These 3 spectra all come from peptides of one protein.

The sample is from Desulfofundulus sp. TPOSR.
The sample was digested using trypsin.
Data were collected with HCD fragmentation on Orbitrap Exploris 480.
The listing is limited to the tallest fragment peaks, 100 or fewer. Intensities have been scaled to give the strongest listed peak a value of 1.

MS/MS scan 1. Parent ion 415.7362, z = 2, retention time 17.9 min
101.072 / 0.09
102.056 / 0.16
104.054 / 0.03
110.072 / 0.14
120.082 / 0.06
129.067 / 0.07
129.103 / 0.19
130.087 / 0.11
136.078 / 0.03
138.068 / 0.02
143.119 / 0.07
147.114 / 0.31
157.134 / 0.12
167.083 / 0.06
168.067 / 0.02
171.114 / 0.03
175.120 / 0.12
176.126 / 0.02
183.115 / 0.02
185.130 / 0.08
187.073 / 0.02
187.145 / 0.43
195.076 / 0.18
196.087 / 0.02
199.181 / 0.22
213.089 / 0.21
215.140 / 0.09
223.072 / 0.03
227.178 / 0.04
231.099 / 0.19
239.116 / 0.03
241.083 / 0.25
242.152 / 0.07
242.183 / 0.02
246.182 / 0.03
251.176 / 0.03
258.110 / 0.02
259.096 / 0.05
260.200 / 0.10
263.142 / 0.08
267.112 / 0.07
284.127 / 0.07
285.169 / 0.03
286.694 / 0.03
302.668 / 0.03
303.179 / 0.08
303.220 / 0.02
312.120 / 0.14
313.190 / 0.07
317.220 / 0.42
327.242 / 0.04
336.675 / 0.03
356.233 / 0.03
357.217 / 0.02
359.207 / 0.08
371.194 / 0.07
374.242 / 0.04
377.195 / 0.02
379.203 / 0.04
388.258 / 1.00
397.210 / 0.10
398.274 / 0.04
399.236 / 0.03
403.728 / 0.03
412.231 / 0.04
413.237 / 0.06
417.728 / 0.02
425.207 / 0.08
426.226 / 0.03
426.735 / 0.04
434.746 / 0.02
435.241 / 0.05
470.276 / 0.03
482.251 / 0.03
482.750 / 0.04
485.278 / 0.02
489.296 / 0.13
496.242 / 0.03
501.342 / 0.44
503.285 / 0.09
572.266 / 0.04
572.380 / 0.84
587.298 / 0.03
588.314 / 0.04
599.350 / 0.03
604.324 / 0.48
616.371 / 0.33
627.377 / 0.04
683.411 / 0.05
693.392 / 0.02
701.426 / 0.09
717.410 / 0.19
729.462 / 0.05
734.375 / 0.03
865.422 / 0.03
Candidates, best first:
  EEALAGLK, probability 99%
Fragment ions: 101.07 = int. AG-CO | 102.06 = a1 | 129.07 = int. AG | 129.10 = y1-H2O | 130.09 = y1-NH3 | 143.12 = int. GL-CO | 147.11 = y1 | 157.13 = int. AL-CO | 171.11 = int. GL | 185.13 = int. AL | 231.10 = a2 | 241.08 = b2-H2O | 242.15 = int. LAG | 251.18 = y5^2 | 259.10 = b2 | 260.20 = y2 | 286.69 = y6^2 | 312.12 = b3-H2O | 313.19 = int. ALAG | 317.22 = y3 | 388.26 = y4 | 425.21 = b4-H2O | 496.24 = b5-H2O | 501.34 = y5 | 572.38 = y6 | 683.41 = y7-H2O | 701.43 = y7

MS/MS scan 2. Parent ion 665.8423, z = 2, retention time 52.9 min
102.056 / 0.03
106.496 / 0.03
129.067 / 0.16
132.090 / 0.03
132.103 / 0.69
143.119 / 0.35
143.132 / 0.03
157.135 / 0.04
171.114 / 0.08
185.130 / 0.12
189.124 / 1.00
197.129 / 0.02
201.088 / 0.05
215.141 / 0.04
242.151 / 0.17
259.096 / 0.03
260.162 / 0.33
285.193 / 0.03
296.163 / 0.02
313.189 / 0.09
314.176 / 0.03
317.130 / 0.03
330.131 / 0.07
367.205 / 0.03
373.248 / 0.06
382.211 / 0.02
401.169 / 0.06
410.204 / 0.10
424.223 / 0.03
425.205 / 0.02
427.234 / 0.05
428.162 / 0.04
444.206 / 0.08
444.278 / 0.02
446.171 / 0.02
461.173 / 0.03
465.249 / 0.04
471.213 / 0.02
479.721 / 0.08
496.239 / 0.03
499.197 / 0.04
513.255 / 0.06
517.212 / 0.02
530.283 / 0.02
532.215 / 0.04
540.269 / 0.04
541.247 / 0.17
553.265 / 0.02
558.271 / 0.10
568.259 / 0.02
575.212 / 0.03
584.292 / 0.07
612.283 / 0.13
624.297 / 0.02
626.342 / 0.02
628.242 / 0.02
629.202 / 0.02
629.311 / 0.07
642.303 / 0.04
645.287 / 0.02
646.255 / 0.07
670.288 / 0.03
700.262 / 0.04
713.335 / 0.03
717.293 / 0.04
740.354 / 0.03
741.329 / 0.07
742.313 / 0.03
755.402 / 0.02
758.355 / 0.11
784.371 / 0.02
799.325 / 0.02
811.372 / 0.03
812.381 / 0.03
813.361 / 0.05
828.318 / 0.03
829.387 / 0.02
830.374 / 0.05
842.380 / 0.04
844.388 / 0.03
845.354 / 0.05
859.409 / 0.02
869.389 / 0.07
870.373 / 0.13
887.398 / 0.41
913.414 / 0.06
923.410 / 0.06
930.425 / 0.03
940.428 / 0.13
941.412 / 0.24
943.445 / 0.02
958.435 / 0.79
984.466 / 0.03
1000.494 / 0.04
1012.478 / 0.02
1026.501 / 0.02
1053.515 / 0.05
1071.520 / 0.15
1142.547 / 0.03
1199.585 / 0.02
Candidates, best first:
  AGLANMAEEALAGL, probability 99%
Fragment ions: 102.06 = imm(E) | 129.07 = b2 | 132.10 = y1 | 157.14 = int. LA-CO | 171.11 = y2-H2O | 185.13 = int. LA | 189.12 = y2 | 201.09 = int. AE | 242.15 = b3 | 259.10 = int. EE | 260.16 = y3 | 285.19 = a4 | 313.19 = b4 | 317.13 = int. ANM | 330.13 = int. AEE | 373.25 = y4 | 401.17 = int. AEEA | 410.20 = b5-NH3 | 427.23 = b5 | 446.17 = int. NMAE | 461.17 = int. MAEE | 530.28 = a6 | 541.25 = b6-NH3 | 558.27 = b6 | 612.28 = b7-NH3 | 629.31 = b7 | 741.33 = b8-NH3 | 755.40 = y8-H2O | 758.36 = b8 | 859.41 = a9 | 869.39 = b9-H2O | 870.37 = b9-NH3 | 887.40 = b9 | 940.43 = b10-H2O | 941.41 = b10-NH3 | 958.44 = b10 | 1053.52 = b11-H2O | 1071.52 = b11 | 1199.59 = b13

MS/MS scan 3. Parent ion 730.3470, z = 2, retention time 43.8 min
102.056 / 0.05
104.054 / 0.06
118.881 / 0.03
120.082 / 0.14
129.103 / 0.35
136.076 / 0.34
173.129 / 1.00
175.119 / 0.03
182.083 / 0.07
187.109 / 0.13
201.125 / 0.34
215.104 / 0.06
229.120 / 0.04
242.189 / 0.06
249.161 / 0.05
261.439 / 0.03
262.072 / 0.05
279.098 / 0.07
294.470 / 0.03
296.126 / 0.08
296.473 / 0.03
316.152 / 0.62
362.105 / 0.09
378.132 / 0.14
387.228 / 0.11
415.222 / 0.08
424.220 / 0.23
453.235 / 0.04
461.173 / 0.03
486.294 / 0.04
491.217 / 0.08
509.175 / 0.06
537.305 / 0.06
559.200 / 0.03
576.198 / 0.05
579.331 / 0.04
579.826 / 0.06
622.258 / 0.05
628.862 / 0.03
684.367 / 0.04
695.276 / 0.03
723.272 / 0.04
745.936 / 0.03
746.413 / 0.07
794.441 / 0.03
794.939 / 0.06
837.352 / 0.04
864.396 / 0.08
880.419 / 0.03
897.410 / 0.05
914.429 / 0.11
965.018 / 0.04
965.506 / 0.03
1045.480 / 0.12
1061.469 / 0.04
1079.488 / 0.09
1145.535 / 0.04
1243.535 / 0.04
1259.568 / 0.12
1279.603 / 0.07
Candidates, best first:
  SIDVMDDFLKNY, probability 99%
Fragment ions: 104.05 = imm(M) | 120.08 = imm(F) | 136.08 = imm(Y) | 173.13 = a2 | 182.08 = y1 | 187.11 = int. DV-CO | 201.13 = b2 | 215.10 = int. DV | 229.12 = int. ID | 242.19 = int. LK | 279.10 = y2-NH3 | 296.13 = y2 | 316.15 = b3 | 362.11 = int. MDD | 378.13 = int. DDF | 387.23 = a4 | 415.22 = b4 | 424.22 = y3 | 461.17 = int. DVMD | 491.22 = int. DDFL | 509.18 = int. MDDF | 537.31 = y4 | 684.37 = y5 | 897.41 = y7-NH3 | 914.43 = y7 | 1045.48 = y8 | 1259.57 = y10

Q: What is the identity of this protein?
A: Uncharacterized protein (SAMN02745219_03056, A0A1M6L4V5, Desulfofundulus thermosubterraneus).

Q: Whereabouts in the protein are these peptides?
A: AGLANMAEEALAGL (20-33), EEALAGLK (27-34), SIDVMDDFLKNY (85-96).

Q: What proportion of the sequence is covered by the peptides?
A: They cover 28% of the protein, 27 of its 96 residues.